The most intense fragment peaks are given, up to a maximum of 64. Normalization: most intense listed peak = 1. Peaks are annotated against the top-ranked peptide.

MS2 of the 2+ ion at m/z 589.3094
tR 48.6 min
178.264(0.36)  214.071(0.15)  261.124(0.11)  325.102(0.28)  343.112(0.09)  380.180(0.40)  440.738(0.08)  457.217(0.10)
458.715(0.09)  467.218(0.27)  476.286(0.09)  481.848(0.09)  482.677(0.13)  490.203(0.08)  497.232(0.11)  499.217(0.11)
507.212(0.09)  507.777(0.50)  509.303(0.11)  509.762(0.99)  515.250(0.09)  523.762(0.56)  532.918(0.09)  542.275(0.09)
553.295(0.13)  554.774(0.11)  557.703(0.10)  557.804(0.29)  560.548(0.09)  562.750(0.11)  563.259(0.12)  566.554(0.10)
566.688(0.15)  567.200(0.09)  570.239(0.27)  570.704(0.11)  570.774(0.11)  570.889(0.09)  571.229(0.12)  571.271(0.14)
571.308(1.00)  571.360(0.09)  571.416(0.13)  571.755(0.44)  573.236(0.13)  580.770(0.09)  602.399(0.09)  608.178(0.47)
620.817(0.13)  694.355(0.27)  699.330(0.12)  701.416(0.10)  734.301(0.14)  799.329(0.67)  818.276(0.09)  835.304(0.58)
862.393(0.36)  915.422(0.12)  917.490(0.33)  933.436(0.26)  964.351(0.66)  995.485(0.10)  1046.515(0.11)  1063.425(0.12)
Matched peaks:
- 701.416: y6
- 917.490: y8 +SE
- 507.777: y9²⁺ +P
- 261.124: b2 +YP
- 734.301: b6
- 862.393: b7 +K
- 933.436: b8 +A
- 467.218: b8²⁺
- 1046.515: b9 +L
- 523.762: b9²⁺
- 915.422: b8-H2O
- 515.250: b9-NH3²⁺
- 699.330: int. PSEQEK
Candidate: YPSEQEKALL 0.99
PTMs: none; Formula: C53H84N12O18; Matched intensity: 22%; Bonds covered: 7 of 9; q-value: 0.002; Protein: Homeobox protein TGIF1 (TGIF1, Q15583); Residues: 191-200

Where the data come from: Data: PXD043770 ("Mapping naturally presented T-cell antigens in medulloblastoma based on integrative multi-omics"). The sample is from Homo sapiens. Experimental condition: material: brain tumor tissue; clinical group: medulloblastoma; extract: HLA class I immunoprecipitation (W6/32). Digestion: none; peptides measured without protease treatment. Acquired on Orbitrap Fusion Lumos with CID.